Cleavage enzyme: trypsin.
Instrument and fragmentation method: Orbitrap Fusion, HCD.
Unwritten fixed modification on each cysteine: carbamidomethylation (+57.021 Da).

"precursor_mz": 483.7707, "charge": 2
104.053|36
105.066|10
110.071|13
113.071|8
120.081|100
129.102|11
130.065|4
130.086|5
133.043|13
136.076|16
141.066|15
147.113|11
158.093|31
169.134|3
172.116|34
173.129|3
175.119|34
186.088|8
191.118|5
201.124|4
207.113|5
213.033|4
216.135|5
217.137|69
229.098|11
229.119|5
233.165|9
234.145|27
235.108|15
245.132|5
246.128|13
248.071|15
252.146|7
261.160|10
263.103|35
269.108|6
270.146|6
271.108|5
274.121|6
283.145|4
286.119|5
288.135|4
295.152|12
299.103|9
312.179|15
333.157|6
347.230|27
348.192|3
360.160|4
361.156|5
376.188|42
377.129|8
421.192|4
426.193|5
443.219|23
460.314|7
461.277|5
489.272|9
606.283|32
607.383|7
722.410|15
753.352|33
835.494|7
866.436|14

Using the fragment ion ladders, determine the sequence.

Precursor m/z 483.7707 at 2+ works out to 965.527 Da neutral mass.

Series: y; read from: C-terminus; start: water plus a proton (19.018):
y1 147.113: +128.095 = K
y2 234.145: +87.032 = S
y3 347.230: +113.085 = L/I
y4 460.314: +113.084 = L/I
y5 607.383: +147.069 = F
y6 722.410: +115.027 = D
y7 835.494: +113.084 = L/I
MH+ - last y ion: 131.04 = M

We read the b series from the N-terminus, starting from a proton (1.007):
b2 245.132: +244.125 = maybe F + P, or L/I + M; order not shown
b3 360.160: +115.028 = D

The match is the peptide MLDFILSK. Its calculated mass is 965.526 Da. Telling L from I takes more than these masses.

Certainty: 99%
Peak labels:
147.11,y1
234.15,y2
347.23,y3
460.31,y4
607.38,y5
722.41,y6
835.49,y7
245.13,b2
360.16,b3
129.10,y1-H2O
130.09,y1-NH3
216.14,y2-H2O
217.14,a2
376.19,internal LDF
461.28,internal FILS
489.27,internal LDFI
104.05,imm(M)
120.08,imm(F)
Likely also present: NAFSCLFYMHR [z=3] - y1 175.12, b2 186.09, y2 312.18, b3 333.16, y3 443.22, y4 606.28, y5 753.35, y6 866.44